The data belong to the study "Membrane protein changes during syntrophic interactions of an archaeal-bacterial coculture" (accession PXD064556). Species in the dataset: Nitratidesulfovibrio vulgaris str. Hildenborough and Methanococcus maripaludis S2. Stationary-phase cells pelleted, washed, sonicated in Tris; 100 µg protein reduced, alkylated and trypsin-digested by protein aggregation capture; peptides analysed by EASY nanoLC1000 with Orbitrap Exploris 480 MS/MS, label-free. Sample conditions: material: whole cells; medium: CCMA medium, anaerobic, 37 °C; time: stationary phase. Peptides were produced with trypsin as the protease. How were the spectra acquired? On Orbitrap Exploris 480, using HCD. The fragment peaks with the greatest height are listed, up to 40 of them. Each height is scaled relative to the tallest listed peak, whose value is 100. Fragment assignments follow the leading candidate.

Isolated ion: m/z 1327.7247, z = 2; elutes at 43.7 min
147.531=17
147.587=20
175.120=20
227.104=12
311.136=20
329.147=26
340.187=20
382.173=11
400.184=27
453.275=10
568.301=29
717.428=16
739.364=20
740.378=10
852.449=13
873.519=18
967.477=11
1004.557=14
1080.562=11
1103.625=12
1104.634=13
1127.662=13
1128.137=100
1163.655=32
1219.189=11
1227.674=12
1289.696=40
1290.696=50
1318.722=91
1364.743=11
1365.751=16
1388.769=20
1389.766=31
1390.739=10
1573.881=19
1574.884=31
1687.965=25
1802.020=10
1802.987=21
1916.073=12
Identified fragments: [(175.120, "y1 +R"), (1318.722, "parent-18^2")]
Possible identities:
1. FQLAHGGTIFLDEIGDLSPQVQLR - 0.60
2. none of these - 0.40